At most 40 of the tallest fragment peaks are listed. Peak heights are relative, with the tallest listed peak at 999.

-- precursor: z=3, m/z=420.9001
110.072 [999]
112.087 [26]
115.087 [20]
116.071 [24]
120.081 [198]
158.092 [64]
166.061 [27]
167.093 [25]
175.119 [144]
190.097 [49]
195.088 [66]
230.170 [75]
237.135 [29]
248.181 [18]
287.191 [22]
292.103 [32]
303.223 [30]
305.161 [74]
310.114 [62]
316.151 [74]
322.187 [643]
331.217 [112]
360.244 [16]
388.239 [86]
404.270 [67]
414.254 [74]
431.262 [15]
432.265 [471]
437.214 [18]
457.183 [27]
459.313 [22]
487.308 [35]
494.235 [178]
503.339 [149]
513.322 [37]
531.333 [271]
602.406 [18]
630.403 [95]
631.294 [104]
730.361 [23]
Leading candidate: (tmt)-TTVVHGDFR - secure, 99%
Mods: a TMT 6/10/11-plex tag on the N-terminus
Elemental formula: C53[13C]4H90N15[15N]O16
Matched intensity: 92%
Cleavages seen: 8 of 8
Protein: Acyl-CoA dehydrogenase family member 10 (ACAD10, G1T161)
Residues: 464-472
Species: Oryctolagus cuniculus
Observed mass: 1259.678 Da
Fragment matches: 110.07 = H immonium | 112.09 = R-NH3 immonium | 120.08 = F immonium | 158.09 = y1-NH3+ | 167.09 = int(HG-CO) | 175.12 = y1+ | 195.09 = int(HG) | 230.17 = tag ion | 237.14 = int(VH) | 303.22 = a1+ | 305.16 = y2-NH3+ | 310.11 = int(HGD) | 316.15 = y5++ | 322.19 = y2+ | 331.22 = b1+ | 404.27 = a2+ | 414.25 = b2-H2O+ | 432.27 = b2+ | 437.21 = y3+ | 457.18 = int(HGDF) | 494.24 = y4+ | 503.34 = a3+ | 513.32 = b3-H2O+ | 531.33 = b3+ | 602.41 = a4+ | 630.40 = b4+ | 631.29 = y5+ | 730.36 = y6+

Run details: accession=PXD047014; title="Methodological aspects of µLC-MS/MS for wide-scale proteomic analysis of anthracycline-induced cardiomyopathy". The sample was prepared from Oryctolagus cuniculus. The sample: strain: New Zealand White; material: left ventricular myocardium; tmt channels: daunorubicin-treated and saline control, 3 animals each. Proteins were cut into peptides with trypsin. Note that the data were acquired on Q Exactive with HCD fragmentation.